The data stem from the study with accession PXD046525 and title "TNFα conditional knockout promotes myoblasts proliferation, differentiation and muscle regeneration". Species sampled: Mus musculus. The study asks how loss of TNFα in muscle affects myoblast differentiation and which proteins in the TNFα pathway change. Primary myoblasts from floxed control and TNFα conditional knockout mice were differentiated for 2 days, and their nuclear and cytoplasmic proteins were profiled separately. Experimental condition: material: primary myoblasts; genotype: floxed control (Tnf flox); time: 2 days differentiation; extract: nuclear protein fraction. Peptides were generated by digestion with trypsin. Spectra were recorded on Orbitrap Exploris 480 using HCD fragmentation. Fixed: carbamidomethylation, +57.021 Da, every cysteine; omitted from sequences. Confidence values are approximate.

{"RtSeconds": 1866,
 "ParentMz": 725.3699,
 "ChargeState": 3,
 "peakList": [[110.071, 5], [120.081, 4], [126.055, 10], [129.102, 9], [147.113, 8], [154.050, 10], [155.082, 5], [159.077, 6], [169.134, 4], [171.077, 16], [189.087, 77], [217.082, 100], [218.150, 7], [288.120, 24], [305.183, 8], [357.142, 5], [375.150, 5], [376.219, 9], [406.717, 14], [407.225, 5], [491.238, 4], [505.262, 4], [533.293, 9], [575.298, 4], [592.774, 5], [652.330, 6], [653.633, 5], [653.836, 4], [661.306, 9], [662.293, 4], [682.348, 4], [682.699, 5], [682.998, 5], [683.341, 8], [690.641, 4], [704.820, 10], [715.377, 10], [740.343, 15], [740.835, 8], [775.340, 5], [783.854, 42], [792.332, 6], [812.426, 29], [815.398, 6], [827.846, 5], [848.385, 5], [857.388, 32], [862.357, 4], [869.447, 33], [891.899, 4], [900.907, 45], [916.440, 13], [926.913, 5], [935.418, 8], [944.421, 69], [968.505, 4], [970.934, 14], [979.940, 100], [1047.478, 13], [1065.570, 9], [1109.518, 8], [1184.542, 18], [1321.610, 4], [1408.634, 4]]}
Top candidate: GAPGKDGEVGPSGPVGPP(ox)GLAGER
Conf.: 35%
Measured neutral mass: 2173.088 Da
Annotation: 406.72 is y8^2+, 533.29 is y11^2+, 653.84 is y14^2+, 682.35 is y15^2+, 715.38 is y7, 812.43 is y8, 815.40 is b19^2+, 869.45 is y9, 968.51 is y10, 1065.57 is y11, 1109.52 is b13